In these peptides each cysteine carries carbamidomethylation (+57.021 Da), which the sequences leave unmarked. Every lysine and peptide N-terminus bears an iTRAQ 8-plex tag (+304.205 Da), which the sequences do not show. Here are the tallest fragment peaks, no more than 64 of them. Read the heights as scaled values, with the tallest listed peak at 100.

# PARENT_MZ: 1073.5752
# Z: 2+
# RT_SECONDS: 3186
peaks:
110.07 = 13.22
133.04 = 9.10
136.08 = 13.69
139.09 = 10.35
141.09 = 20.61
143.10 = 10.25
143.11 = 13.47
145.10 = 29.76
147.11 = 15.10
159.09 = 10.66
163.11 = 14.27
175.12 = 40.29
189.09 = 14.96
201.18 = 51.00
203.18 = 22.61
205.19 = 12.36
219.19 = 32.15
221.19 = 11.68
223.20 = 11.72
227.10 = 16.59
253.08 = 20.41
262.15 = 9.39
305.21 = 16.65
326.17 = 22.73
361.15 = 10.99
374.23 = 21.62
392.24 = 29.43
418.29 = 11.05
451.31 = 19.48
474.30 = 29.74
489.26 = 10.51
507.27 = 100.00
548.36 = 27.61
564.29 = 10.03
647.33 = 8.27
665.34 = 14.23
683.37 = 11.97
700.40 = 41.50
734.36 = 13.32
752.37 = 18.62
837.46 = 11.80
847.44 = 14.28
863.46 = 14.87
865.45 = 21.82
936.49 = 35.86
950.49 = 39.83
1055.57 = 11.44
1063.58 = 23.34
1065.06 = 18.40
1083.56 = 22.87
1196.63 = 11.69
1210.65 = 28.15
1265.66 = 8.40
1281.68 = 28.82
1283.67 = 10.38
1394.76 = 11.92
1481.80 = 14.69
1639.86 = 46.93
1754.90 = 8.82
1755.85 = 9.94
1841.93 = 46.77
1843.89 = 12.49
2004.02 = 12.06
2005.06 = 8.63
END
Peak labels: y1 +R at 175.12; y2 +S at 262.15; y4 +VL at 474.30; y6 +PE at 700.40; y7 +Y at 863.46; y8 +S at 950.49; y9 +I at 1063.58; y10 +F at 1210.65; y11 +A at 1281.68; y12 +L at 1394.76; y13 +S at 1481.80; y15 +GT at 1639.86; y16 +D at 1754.90; b1 +S at 392.24; b2 +D at 507.27; b3 +G at 564.29; b4 +T at 665.34; b5 +S at 752.37; b6 +L at 865.45; b7 +A at 936.49; b8 +F at 1083.56; b9 +I at 1196.63; b10 +S at 1283.67; y6-NH3 at 683.37; b2-H2O at 489.26; b4-H2O at 647.33; b5-H2O at 734.36; b6-H2O at 847.44; b10-H2O at 1265.66; a6 at 837.46; a8 at 1055.57; precursor-NH3++ at 1065.06; int PE at 227.10; int PEV at 326.17; immonium Y at 136.08
Plausible peptides:
1. SDGTSLAFISYPEVLSR (0.99)
Modified residues: only the fixed ones
Molecular formula: C89[13C]7H152N23[15N]O31
Precursor error: +4.6 ppm
Stretches of unproven order: P12-E13, V14-L15

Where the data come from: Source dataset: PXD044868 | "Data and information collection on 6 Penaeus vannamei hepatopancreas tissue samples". The sample material stems from Penaeus vannamei. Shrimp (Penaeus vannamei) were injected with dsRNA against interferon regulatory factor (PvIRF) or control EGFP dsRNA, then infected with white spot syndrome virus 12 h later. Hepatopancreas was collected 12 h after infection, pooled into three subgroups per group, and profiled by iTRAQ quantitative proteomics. Sample details: material: hepatopancreas; treatment: white spot syndrome virus infection; time: 12 h post infection. The peptides come from proteins digested with trypsin. The spectra were recorded on Q Exactive HF.